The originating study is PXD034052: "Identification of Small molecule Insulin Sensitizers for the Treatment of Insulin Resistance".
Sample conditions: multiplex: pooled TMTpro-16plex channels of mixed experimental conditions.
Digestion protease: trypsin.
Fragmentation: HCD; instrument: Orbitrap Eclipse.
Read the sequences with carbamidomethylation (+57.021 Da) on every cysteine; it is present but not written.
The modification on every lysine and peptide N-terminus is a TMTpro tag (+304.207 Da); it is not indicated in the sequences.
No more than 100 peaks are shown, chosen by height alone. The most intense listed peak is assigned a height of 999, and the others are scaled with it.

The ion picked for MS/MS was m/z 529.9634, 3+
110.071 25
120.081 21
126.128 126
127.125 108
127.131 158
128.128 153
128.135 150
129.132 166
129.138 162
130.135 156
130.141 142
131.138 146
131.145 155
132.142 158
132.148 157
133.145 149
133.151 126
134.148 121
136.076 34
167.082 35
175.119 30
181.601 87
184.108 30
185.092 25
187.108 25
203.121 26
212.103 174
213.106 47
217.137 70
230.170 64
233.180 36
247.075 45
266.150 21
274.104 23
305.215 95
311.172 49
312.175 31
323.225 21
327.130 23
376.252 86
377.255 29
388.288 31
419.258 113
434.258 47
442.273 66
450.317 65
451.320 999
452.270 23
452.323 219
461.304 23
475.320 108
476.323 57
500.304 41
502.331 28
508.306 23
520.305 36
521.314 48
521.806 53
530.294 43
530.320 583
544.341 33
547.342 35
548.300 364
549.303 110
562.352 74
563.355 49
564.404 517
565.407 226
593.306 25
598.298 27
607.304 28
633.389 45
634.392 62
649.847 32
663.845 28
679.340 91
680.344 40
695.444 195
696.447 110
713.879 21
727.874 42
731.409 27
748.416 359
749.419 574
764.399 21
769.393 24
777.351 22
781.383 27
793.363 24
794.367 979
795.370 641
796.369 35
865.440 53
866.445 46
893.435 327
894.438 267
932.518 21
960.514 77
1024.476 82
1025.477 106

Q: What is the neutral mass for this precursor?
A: 1586.868 Da, calculated as (m/z − 1.00728) × 3.

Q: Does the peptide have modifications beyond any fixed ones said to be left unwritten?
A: No modification to report.

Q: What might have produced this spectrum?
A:
1) NEMDVMIK: 0.99

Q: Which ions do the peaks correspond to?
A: [(126.128, "reporter ion"), (127.125, "reporter ion"), (127.131, "reporter ion"), (128.128, "reporter ion"), (128.135, "reporter ion"), (129.132, "reporter ion"), (129.138, "reporter ion"), (130.135, "reporter ion"), (130.141, "reporter ion"), (131.138, "reporter ion"), (131.145, "reporter ion"), (132.142, "reporter ion"), (132.148, "reporter ion"), (133.145, "reporter ion"), (133.151, "reporter ion"), (134.148, "reporter ion"), (247.075, "internal-MD"), (305.215, "cleaved tag"), (419.258, "b1"), (451.320, "y1"), (452.323, "y1 isotope"), (520.305, "a2"), (548.300, "b2"), (549.303, "b2 isotope"), (564.404, "y2"), (565.407, "y2 isotope"), (679.340, "b3"), (680.344, "b3 isotope"), (695.444, "y3"), (696.447, "y3 isotope"), (794.367, "b4"), (795.370, "b4 isotope"), (796.369, "b4 2nd isotope"), (865.440, "a5"), (866.445, "a5 isotope"), (893.435, "b5"), (894.438, "b5 isotope"), (1024.476, "b6")]

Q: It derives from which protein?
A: Inositol monophosphatase 1 (Impa1, O55023), residues 29 to 36.

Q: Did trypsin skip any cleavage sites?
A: It has none.